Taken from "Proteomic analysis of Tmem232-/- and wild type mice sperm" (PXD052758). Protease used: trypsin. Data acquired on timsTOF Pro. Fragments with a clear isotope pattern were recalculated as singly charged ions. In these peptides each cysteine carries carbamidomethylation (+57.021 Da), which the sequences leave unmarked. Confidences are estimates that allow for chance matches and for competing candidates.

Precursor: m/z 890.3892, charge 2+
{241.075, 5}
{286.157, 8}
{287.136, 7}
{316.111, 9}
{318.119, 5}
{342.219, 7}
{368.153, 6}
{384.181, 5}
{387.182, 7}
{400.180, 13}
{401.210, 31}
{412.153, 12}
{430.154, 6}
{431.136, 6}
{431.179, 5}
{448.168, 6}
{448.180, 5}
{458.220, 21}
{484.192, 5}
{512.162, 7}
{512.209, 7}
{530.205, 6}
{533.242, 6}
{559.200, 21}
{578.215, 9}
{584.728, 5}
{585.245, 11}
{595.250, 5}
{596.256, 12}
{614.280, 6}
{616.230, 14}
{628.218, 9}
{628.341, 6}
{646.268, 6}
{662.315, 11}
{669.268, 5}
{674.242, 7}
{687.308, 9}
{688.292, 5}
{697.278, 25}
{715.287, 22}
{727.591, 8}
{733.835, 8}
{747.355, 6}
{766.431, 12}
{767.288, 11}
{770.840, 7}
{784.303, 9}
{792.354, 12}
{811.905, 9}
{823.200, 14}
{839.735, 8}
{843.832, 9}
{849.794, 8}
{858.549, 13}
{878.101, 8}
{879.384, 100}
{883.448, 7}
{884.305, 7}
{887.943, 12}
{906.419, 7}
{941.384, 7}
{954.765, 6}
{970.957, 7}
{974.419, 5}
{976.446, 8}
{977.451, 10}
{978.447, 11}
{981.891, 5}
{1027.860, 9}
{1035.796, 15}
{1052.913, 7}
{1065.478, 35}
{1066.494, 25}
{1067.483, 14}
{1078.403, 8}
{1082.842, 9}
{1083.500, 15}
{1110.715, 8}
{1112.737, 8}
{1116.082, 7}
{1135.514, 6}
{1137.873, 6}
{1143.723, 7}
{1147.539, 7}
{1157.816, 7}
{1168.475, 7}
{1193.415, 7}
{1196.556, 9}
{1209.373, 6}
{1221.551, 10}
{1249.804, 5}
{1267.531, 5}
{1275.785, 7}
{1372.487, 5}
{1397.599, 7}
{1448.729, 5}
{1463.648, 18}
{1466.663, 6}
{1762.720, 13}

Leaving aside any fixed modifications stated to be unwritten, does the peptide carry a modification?
Modifications to report: none.

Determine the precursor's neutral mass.
Computed: 1778.764 Da. Method: (m/z − 1.00728) × 2.

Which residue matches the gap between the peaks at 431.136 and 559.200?
The two peaks differ by 128.064; this matches glutamine (Q), residue mass 128.059.

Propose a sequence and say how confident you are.
GEEDQGVSVSFEDPER
P(correct): 0.99
Other possibilities: none found

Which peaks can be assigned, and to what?
287.136: y2-NH3, 316.111: b3, 384.181: y3-NH3, 400.180: internal DQGV, 401.210: y3, 430.154: internal EDQG, 431.136: b4, 533.242: y9^2+, 559.200: b5, 616.230: b6, 697.278: b7-H2O, 715.287: b7, 784.303: b8-H2O, 792.354: y6, 879.384: y7, 978.447: y8, 1065.478: y9, 1147.539: y10-NH3, 1221.551: y11

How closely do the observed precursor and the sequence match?
m/z calculated: 890.3870. Resulting error: +2.4 ppm.

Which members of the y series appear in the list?
y3, y6, y7, y8, y9 and y11.

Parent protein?
CRS4C-6 (AY761185, Q5ERI8), residues 36 to 51.